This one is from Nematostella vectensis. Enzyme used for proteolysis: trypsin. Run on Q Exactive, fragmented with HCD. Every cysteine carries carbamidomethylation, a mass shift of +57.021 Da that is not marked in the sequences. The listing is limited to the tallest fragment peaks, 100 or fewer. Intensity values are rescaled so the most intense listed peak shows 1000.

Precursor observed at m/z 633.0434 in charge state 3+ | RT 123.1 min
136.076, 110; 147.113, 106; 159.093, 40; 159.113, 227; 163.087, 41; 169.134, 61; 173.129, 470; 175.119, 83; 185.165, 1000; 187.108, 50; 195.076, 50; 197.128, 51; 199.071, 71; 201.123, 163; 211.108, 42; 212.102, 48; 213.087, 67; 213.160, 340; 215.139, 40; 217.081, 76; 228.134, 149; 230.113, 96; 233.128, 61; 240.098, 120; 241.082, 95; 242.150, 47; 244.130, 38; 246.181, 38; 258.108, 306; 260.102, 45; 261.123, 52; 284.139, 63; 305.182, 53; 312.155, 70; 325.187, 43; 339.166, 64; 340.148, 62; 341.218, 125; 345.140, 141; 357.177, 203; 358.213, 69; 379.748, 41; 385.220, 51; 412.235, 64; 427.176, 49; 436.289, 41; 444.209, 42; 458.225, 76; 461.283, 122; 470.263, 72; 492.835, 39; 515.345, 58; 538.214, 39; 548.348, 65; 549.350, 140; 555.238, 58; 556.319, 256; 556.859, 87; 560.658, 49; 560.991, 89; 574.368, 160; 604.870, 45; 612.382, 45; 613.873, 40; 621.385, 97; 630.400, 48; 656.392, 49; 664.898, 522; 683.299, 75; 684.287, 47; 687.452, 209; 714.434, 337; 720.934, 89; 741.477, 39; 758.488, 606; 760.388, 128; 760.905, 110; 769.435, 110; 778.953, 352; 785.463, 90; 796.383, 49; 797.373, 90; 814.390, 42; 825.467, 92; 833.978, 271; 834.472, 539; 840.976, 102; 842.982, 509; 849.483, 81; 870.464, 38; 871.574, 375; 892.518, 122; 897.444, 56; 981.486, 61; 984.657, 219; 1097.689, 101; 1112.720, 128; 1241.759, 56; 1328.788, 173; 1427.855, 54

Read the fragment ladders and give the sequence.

Precursor: m/z 633.0434; charge: 3+; neutral mass: 1896.108 Da.

We read the y series from the C-terminus, starting from water plus a proton (19.018):
y1 147.113: +128.095 = K
y3 305.182: +158.069 = possibly A + S, or G + T
y4 461.283: +156.101 = R
y5 574.368: +113.085 = L/I
y6 687.452: +113.084 = L/I
y7 758.488: +71.036 = A
y8 871.574: +113.086 = L/I
y9 984.657: +113.083 = L/I
y10 1112.720: +128.063 = Q
y11 1241.759: +129.039 = E
y12 1328.788: +87.029 = S
y13 1427.855: +99.067 = V
Subtracting the last y ion from MH+: 469.26 = residues left unassigned

b ladder (N-terminus first), start = proton (1.007):
b2 213.160: +212.153 = possibly L/I + V
b3 341.218: +128.058 = Q
b4 470.263: +129.045 = E

These steps get as far as [212.153 Da]QEVSEQLLALLR[158.069 Da]K, leaving the gaps open. I and L are not distinguished.

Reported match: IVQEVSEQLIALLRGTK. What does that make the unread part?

Gap 212.153 -> IV (212.152)
Gap 158.069 -> GT (158.069)
Total: 1896.104 Da calculated, 1896.108 Da from the precursor.

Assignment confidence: 99%
Ion assignments: 147.113 [y1], 159.113 [int VS-CO], 185.165 [a2], 187.108 [int VS], 199.071 [int SE-H2O], 213.160 [b2], 217.081 [int SE], 228.134 [int VQ], 230.113 [int QE-CO], 240.098 [int QE-H2O], 242.150 [int QL], 258.108 [int QE], 305.182 [y3], 339.166 [int VQE-H2O], 341.218 [b3], 345.140 [int SEQ], 357.177 [int VQE], 379.748 [y7++], 436.289 [y8++], 444.209 [int QEVS], 458.225 [int SEQL], 461.283 [y4], 470.263 [b4], 492.835 [y9++], 548.348 [y10-NH3++], 556.859 [y10++], 574.368 [y5], 612.382 [y11-H2O++], 621.385 [y11++], 656.392 [y12-NH3++], 664.898 [y12++], 687.452 [y6], 714.434 [y13++], 758.488 [y7], 778.953 [y14++], 833.978 [y15-H2O++], 834.472 [y15-NH3++], 842.982 [y15++], 871.574 [y8], 892.518 [y16++], 984.657 [y9], 1112.720 [y10], 1241.759 [y11], 1328.788 [y12], 1427.855 [y13]